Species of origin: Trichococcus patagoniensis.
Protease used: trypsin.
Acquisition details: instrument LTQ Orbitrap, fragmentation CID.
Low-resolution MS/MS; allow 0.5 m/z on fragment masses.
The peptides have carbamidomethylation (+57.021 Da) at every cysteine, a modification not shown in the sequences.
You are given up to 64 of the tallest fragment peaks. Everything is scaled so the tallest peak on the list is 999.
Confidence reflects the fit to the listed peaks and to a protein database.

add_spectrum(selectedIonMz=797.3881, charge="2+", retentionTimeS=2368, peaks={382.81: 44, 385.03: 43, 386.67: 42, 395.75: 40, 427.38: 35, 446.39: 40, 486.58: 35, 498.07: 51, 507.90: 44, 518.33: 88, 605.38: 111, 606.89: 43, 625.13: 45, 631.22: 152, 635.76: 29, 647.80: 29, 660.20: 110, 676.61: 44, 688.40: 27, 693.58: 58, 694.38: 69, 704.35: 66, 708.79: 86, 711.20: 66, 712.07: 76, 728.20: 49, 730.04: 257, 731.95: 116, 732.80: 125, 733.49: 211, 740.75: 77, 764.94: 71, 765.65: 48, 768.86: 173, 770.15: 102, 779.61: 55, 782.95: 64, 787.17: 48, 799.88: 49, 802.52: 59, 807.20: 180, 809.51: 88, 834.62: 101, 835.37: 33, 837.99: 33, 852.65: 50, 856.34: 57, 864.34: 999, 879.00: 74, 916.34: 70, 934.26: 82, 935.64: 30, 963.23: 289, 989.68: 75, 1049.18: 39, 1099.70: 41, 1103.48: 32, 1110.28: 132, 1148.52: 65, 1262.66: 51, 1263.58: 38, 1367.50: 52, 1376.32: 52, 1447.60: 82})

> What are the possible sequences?
DESGEIVGFDVDLAK 99%

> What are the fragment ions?
518.33 is b5, 631.22 is b6, 660.20 is y6, 712.07 is b7-18, 730.04 is b7, 787.17 is b8, 807.20 is y7, 864.34 is y8, 916.34 is b9-18, 934.26 is b9, 963.23 is y9, 1049.18 is b10, 1148.52 is b11, 1262.66 is y12, 1376.32 is b13, 1447.60 is b14

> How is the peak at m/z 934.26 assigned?
m/z 934.26 represents b9, namely the first 9 residues (DESGEIVGF), charge 1+.

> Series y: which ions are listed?
y6, y7, y8, y9 and y12.

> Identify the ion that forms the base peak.
The peak at m/z 864.34 comes from y8, that is, the last 8 residues (GFDVDLAK), charge 1+.